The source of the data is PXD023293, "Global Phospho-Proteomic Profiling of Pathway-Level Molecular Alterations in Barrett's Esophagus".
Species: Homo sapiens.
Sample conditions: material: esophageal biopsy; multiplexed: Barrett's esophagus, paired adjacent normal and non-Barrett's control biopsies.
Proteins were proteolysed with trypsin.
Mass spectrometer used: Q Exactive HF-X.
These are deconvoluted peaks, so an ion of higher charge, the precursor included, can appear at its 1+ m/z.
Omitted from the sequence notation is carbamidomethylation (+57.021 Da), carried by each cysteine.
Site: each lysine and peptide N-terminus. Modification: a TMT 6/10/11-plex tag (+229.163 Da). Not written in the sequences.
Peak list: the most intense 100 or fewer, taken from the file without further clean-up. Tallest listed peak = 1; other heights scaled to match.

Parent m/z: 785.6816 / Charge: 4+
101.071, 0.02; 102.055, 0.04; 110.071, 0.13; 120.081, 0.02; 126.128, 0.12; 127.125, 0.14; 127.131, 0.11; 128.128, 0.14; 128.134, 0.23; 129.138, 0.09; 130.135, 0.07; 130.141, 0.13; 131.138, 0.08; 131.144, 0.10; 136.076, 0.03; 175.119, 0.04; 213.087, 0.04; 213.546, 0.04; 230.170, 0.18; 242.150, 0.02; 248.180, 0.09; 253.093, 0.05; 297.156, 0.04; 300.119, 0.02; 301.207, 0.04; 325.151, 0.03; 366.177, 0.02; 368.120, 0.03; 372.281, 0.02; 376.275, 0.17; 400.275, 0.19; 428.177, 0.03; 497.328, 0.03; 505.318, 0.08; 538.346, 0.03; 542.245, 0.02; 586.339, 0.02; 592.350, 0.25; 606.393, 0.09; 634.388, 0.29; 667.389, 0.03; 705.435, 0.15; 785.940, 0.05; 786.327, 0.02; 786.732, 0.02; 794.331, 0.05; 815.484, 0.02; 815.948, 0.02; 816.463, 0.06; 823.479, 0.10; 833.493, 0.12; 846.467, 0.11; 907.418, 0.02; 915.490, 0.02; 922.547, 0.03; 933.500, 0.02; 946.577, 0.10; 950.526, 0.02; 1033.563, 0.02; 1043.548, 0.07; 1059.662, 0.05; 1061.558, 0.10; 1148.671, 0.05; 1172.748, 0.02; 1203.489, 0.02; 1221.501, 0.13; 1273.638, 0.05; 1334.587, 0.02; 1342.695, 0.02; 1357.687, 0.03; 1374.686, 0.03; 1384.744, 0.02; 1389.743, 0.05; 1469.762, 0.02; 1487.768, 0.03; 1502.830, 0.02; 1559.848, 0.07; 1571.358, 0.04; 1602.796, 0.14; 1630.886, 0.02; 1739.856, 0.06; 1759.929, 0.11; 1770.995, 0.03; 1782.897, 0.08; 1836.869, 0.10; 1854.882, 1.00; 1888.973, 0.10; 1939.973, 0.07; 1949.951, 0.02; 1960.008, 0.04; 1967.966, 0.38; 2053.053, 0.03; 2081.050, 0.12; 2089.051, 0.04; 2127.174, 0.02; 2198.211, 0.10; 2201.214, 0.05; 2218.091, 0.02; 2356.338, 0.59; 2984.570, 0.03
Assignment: AVPHPDSQPDTIDHDLLLLQLSEK
Estimated probability: 0.99
Calculated mass: 3138.6967 Da | Share of listed intensity explained: 71% | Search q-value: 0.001 | Residues whose order the peaks leave open: P5-D6, P9-D10
Explained peaks: {"376.275": "y1", "505.318": "y2", "592.350": "y3", "705.435": "y4", "833.493": "y5", "946.577": "y6", "1059.662": "y7", "1172.748": "y8", "301.207": "b1", "400.275": "b2", "497.328": "b3", "634.388": "b4", "846.467": "b6", "933.500": "b7", "1061.558": "b8", "1273.638": "b10", "1374.686": "b11", "1487.768": "b12", "1602.796": "b13", "1739.856": "b14", "1854.882": "b15", "1967.966": "b16", "2081.050": "b17", "815.484": "y5-H2O", "816.463": "y5-NH3", "915.490": "b7-H2O", "1043.548": "b8-H2O", "1469.762": "b12-H2O", "1836.869": "b15-H2O", "1949.951": "b16-H2O", "372.281": "a2", "606.393": "a4", "1033.563": "a8", "1939.973": "a16", "2053.053": "a17", "213.087": "int PD", "242.150": "int LQ", "253.093": "int DH", "300.119": "int PDS", "366.177": "int IDH", "368.120": "int DHD", "428.177": "int PDSQ", "542.245": "int PDTID", "101.071": "Q immonium", "102.055": "E immonium", "110.071": "H immonium", "230.170": "whole tag", "126.128": "reporter", "127.125": "reporter", "127.131": "reporter", "128.128": "reporter", "128.134": "reporter", "129.138": "reporter", "130.135": "reporter", "130.141": "reporter", "131.138": "reporter", "131.144": "reporter"}